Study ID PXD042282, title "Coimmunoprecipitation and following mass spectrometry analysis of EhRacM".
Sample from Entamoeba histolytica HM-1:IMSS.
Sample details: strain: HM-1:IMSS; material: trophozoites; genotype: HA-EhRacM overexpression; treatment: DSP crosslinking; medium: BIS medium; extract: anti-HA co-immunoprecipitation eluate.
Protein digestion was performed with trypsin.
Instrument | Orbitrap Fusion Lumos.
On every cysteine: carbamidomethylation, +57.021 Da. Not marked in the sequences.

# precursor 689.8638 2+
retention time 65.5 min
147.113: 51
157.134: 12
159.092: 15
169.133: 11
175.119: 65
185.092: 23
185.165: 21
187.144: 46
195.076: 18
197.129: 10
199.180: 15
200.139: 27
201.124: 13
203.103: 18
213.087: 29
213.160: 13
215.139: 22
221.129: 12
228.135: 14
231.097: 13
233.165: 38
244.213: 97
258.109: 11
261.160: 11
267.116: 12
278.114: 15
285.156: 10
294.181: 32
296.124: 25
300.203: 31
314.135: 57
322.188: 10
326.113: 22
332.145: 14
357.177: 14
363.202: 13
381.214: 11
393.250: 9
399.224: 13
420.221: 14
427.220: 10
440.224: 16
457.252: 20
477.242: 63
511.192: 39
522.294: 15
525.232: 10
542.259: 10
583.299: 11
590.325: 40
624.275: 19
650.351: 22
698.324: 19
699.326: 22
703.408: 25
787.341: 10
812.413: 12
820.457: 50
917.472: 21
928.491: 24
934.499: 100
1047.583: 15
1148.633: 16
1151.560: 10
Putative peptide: ETTINGIQEVFK
Probability: 99%
Chemical formula: C61H99N15O21
Theoretical neutral mass: 1377.7140 Da
Precursor mass error: -0.7 ppm
Matched intensity: 33%
Bonds covered: 9 of 11
Protein match: Long chain 3-ketoacyl-CoA thiolase (EHI_074170, C4M306)
Protein positions: 502-513
Organism: Entamoeba histolytica
Order taken from the database: E1-T2, G6-I7
Peak assignments: {"y1+": 147.113, "a2+": 203.103, "b2-H2O+": 213.087, "b2+": 231.097, "internal ING": 285.156, "y2+": 294.181, "b3-H2O+": 314.135, "b3+": 332.145, "internal QEV": 357.177, "y3+": 393.250, "b4-H2O+": 427.220, "y4+": 522.294, "y5+": 650.351, "y7+": 820.457, "y8-NH3+": 917.472, "y8+": 934.499, "y9+": 1047.583, "y10+": 1148.633}